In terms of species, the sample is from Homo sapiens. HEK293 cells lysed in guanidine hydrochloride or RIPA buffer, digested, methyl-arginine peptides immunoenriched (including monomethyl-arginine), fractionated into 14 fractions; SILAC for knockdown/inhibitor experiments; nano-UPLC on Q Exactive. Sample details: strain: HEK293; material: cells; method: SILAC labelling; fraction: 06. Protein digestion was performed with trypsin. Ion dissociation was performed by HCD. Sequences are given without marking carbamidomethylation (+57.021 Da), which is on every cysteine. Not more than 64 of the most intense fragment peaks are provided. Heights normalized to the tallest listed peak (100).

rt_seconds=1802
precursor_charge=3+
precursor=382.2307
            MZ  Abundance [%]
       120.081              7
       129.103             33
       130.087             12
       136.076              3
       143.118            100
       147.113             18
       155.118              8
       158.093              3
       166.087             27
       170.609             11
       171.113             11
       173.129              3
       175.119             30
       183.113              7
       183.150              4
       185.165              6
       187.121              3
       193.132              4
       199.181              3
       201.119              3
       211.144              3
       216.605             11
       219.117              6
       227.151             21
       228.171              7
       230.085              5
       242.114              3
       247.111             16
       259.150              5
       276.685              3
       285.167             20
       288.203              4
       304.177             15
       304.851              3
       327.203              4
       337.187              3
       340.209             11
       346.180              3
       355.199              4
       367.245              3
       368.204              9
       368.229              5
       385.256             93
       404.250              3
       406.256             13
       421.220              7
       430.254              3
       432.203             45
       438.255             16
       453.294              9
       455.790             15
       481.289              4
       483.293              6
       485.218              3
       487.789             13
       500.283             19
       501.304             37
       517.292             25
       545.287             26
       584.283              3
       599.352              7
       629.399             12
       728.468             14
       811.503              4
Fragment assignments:
m/z 147.11: y1 +K
m/z 404.25: y4 +GSI
m/z 501.30: y5 +P
m/z 629.40: y6 +K
m/z 728.47: y7 +V
m/z 438.26: y8^2+ +M[+15.9949]
m/z 487.79: y9^2+ +V
m/z 171.11: b2 +GL
m/z 129.10: y1-18
m/z 130.09: y1-17
m/z 483.29: y5-18
m/z 811.50: y8-64
m/z 406.26: y8-64^2+
m/z 455.79: y9-64^2+
m/z 143.12: a2
m/z 242.11: internal-PGS
m/z 346.18: internal-VM[+15.9949]V
m/z 355.20: internal-PGSI
Top candidate: GLVM[+15.9949]VKPGSIK
Conf.: 99%
Also possible: -
Elemental formula: C51H93N13O14S; Calculated mass: 1143.6686 Da; Error: +1.5 ppm; Share of listed intensity explained: 38%; Source protein: Elongation factor Tu, mitochondrial (TUFM, P49411); Position in protein: 340-350; Species: Homo sapiens; Stretches of unproven order: G1-L2, G8-I10